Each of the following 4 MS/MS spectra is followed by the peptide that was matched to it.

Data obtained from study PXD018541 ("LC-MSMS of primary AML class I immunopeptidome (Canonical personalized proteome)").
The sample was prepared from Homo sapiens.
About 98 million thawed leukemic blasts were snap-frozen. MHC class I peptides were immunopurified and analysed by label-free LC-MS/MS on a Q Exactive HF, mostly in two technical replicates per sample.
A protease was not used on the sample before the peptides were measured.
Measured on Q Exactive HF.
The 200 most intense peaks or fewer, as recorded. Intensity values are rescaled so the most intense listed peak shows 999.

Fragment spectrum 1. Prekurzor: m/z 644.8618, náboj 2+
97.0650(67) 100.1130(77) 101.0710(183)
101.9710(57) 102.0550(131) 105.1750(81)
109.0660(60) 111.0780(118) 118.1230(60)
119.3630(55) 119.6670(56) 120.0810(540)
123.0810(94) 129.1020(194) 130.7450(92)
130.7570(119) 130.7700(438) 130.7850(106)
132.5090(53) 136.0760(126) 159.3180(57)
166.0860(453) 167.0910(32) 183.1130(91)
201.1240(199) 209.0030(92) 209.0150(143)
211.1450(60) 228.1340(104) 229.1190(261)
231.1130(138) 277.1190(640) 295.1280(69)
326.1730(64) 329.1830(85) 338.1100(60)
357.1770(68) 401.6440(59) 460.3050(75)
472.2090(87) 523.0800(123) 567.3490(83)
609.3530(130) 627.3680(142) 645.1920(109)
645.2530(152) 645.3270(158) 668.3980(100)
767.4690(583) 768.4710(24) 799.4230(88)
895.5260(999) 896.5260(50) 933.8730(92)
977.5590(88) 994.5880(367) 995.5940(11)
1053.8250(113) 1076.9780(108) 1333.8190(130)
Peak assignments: [(101.0710, "immonium Q"), (102.0550, "immonium E"), (120.0810, "immonium F"), (166.0860, "y1"), (167.0910, "y1 13C"), (183.1130, "int. TV-H2O"), (201.1240, "int. TV"), (211.1450, "int. PI"), (228.1340, "int. VQ"), (229.1190, "int. ID"), (277.1190, "y2-H2O"), (295.1280, "y2"), (326.1730, "int. PID"), (329.1830, "int. TVQ"), (357.1770, "int. QVE"), (567.3490, "b5"), (668.3980, "b6"), (767.4690, "b7"), (768.4710, "b7 13C"), (895.5260, "b8"), (896.5260, "b8 13C"), (977.5590, "b9-NH3"), (994.5880, "b9"), (995.5940, "b9 13C")]
Ranked matches:
#1 KPIDLTVQVEF (99%)
Molecular formula: C60H97N13O18
Precursor error: +1.2 ppm
Source protein: THAP domain-containing protein 11 (THAP11, Q96EK4)

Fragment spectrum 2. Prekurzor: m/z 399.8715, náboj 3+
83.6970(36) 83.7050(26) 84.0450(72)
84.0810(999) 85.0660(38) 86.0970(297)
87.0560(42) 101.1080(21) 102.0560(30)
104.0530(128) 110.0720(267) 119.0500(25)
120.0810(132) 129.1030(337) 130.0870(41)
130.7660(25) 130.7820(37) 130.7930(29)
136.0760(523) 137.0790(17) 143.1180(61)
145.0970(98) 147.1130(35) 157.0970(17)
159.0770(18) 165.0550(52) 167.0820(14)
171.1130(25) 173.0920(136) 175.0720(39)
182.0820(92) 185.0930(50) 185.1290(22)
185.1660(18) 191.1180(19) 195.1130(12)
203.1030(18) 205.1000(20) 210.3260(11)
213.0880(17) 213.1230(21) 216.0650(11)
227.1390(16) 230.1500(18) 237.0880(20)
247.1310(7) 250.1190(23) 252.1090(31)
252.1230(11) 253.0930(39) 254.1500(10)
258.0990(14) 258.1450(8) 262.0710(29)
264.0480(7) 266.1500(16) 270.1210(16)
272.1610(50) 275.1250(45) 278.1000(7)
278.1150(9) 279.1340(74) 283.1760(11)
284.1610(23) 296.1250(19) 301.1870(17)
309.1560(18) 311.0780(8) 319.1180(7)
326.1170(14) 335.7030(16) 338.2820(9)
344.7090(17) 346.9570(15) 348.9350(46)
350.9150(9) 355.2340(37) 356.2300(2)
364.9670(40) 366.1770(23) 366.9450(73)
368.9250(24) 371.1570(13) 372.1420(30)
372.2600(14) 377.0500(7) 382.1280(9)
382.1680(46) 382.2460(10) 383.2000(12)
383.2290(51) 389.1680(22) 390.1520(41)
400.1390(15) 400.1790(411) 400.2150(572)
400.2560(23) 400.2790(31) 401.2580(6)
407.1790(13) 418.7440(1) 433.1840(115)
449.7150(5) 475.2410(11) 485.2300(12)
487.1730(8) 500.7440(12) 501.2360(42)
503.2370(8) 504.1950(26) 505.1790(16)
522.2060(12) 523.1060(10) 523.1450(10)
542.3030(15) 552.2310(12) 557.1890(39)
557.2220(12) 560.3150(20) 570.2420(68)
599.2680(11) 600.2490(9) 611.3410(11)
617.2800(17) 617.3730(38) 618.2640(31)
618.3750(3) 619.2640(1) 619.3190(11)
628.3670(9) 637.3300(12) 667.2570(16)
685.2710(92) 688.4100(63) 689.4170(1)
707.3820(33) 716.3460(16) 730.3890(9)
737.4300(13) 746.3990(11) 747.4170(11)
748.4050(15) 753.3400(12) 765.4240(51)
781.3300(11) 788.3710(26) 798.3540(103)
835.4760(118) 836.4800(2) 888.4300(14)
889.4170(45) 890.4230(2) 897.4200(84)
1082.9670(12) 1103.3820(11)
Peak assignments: [(84.0810, "immonium K-NH3"), (86.0970, "immonium L/I"), (87.0560, "immonium N"), (101.1080, "a1"), (110.0720, "immonium H"), (136.0760, "immonium Y"), (137.0790, "immonium Y 13C"), (182.0820, "y1"), (213.1230, "b2-NH3"), (230.1500, "b2"), (254.1500, "int. TAV-H2O"), (272.1610, "int. TAV"), (278.1150, "y2-H2O"), (283.1760, "b3-H2O"), (284.1610, "b3-NH3"), (296.1250, "y2"), (301.1870, "b3"), (366.1770, "int. IDH"), (382.2460, "b4-H2O"), (383.2290, "b4-NH3"), (389.1680, "int. HHN"), (390.1520, "int. DHH"), (433.1840, "y3"), (503.2370, "int. IDHH"), (504.1950, "int. DHHN"), (552.2310, "y4-H2O"), (570.2420, "y4"), (611.3410, "b6-NH3"), (628.3670, "b6"), (667.2570, "y5-H2O"), (685.2710, "y5"), (737.4300, "a7"), (747.4170, "b7-H2O"), (748.4050, "b7-NH3"), (765.4240, "b7"), (781.3300, "y6-NH3"), (798.3540, "y6"), (897.4200, "y7")]
Ranked matches:
#1 KTAVIDHHNY (99%)
Molecular formula: C53H80N16O16
Precursor error: -1.0 ppm
Source protein: Dolichyl-diphosphooligosaccharide--protein glycosyltransferase 48 kDa subunit (DDOST, P39656)

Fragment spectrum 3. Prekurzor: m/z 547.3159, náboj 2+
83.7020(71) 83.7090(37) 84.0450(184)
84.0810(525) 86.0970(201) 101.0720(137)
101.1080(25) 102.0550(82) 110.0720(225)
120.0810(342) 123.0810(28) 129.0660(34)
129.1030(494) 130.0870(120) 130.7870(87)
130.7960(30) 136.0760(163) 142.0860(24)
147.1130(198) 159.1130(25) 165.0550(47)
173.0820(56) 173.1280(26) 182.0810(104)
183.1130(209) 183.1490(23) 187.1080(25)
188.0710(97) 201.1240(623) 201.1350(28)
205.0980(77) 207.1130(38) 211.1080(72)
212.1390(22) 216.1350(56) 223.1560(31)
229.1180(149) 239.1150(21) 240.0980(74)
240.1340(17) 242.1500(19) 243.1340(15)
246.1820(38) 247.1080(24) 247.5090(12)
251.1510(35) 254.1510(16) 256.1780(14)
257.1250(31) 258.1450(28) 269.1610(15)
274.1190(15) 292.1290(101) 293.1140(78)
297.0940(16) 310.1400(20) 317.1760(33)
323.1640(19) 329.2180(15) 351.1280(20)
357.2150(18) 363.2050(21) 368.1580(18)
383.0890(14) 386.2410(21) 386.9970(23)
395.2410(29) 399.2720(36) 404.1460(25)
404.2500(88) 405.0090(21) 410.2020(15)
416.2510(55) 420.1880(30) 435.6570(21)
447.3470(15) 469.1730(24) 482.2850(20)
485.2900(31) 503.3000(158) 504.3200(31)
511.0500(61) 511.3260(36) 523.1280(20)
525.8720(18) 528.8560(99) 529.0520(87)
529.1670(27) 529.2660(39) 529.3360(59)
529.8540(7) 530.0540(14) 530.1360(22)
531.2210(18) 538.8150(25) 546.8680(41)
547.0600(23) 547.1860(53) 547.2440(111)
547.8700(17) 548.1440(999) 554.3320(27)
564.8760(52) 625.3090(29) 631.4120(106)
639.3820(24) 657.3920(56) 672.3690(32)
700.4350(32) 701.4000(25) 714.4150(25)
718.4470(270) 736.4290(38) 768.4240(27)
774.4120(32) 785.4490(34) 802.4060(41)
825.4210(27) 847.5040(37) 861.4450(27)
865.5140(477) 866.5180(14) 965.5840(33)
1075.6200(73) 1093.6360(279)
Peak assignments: [(84.0450, "immonium E-H2O"), (84.0810, "immonium K-NH3"), (101.1080, "immonium K"), (102.0550, "a1"), (120.0810, "immonium F"), (129.1030, "y1-H2O"), (130.0870, "y1-NH3"), (147.1130, "y1"), (201.1240, "a2"), (211.1080, "b2-H2O"), (229.1180, "b2"), (240.1340, "int. VGT-H2O"), (246.1820, "y2"), (258.1450, "int. VGT"), (329.2180, "y3-H2O"), (357.2150, "int. VGTV"), (363.2050, "int. FSK"), (386.2410, "y4-H2O"), (404.2500, "y4"), (631.4120, "y6"), (672.3690, "b6-H2O"), (700.4350, "y7-H2O"), (718.4470, "y7"), (847.5040, "y8-H2O"), (865.5140, "y8"), (866.5180, "y8 13C")]
Ranked matches:
#1 EVFSKVGTVK (99%)
Molecular formula: C50H84N12O15
Precursor error: -0.6 ppm
Source protein: Probable RNA-binding protein 19 (RBM19, Q9Y4C8)

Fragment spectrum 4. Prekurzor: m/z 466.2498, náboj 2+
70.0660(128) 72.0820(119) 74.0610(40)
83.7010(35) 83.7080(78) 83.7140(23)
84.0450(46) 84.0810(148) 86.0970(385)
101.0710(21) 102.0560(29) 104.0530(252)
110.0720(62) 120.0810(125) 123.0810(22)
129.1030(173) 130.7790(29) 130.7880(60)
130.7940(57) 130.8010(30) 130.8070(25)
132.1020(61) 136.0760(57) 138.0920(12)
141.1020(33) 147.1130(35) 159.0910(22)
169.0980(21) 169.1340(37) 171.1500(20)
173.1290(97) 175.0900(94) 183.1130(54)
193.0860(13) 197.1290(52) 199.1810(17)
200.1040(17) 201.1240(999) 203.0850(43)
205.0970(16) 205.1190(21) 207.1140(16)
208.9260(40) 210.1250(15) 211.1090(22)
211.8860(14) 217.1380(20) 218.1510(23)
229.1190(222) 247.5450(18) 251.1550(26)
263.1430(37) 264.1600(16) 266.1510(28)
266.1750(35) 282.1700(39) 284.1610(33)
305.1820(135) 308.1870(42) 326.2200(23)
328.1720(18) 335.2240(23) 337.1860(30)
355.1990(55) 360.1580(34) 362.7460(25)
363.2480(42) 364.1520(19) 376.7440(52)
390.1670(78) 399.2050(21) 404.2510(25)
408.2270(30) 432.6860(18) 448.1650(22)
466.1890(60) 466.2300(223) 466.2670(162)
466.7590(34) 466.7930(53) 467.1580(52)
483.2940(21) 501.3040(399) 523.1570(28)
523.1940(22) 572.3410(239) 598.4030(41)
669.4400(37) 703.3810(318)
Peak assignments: [(70.0660, "immonium P"), (72.0820, "immonium V"), (84.0810, "immonium K-NH3"), (86.0970, "immonium L/I"), (104.0530, "immonium M"), (129.1030, "y1-H2O"), (141.1020, "int. AP-CO"), (147.1130, "y1"), (169.0980, "int. AP"), (169.1340, "int. PV-CO"), (175.0900, "int. MA-CO"), (197.1290, "int. PV"), (201.1240, "a2"), (203.0850, "int. MA"), (211.1090, "b2-H2O"), (218.1510, "y2"), (229.1190, "b2"), (251.1550, "y5^2"), (266.1510, "int. PVS-H2O"), (284.1610, "int. PVS"), (305.1820, "y3"), (355.1990, "int. APVS"), (360.1580, "b3"), (399.2050, "int. MAPV"), (404.2510, "y4"), (483.2940, "y5-H2O"), (501.3040, "y5"), (572.3410, "y6"), (703.3810, "y7")]
Ranked matches:
#1 DLMAPVSAK (99%)
Molecular formula: C40H70N10O13S
Precursor error: +0.6 ppm
Source protein: Thioredoxin-interacting protein (TXNIP, Q9H3M7)